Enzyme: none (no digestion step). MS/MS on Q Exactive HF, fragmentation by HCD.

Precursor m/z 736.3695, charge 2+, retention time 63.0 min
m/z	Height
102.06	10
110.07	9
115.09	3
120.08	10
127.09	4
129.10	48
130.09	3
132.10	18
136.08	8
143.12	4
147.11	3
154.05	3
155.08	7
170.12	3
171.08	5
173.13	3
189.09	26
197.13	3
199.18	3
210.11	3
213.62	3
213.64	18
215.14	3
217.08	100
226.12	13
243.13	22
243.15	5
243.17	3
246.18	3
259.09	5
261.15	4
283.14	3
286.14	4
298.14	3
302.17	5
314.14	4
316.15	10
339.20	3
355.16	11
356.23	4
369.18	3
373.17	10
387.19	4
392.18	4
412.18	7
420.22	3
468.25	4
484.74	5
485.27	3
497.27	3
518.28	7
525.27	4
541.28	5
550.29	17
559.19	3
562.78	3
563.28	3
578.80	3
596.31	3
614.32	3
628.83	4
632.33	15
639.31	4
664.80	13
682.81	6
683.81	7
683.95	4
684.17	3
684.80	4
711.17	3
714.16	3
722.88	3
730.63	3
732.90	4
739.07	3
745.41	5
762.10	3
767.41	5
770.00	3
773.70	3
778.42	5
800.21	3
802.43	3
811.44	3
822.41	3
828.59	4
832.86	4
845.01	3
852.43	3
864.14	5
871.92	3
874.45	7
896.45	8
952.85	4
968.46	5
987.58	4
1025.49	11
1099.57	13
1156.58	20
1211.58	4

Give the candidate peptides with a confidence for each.
SEVGPQEINKEEL
ID confidence: confident, 99%

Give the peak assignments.
132.10 y1 | 261.15 y2 | 518.28 y4 | 632.33 y5 | 745.41 y6 | 874.45 y7 | 1099.57 y9 | 550.29 y9++ | 1156.58 y10 | 578.80 y10++ | 217.08 b2 | 316.15 b3 | 373.17 b4 | 1211.58 b11 | 243.13 y2-H2O | 614.32 y5-H2O | 541.28 y9-H2O++ | 298.14 b3-H2O | 355.16 b4-H2O | 822.41 b8-H2O | 189.09 a2 | 127.09 internal GP-CO | 155.08 internal GP | 226.12 internal PQ | 243.15 internal NK | 259.09 internal EE | 283.14 internal GPQ | 286.14 internal EVG | 356.23 internal INK | 369.18 internal KEE-H2O | 387.19 internal KEE | 412.18 internal GPQE | 468.25 internal PQEI | 485.27 internal EINK | 102.06 Imm-E

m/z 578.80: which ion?
m/z 578.80 = y10++; the last 10 residues (GPQEINKEEL), charge 2+.

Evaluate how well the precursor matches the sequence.
Computed m/z 736.3674, giving +2.9 ppm error.

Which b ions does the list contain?
b2, b3, b4 and b11.

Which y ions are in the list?
y1, y2, y4, y5, y6, y7, y9 and y10.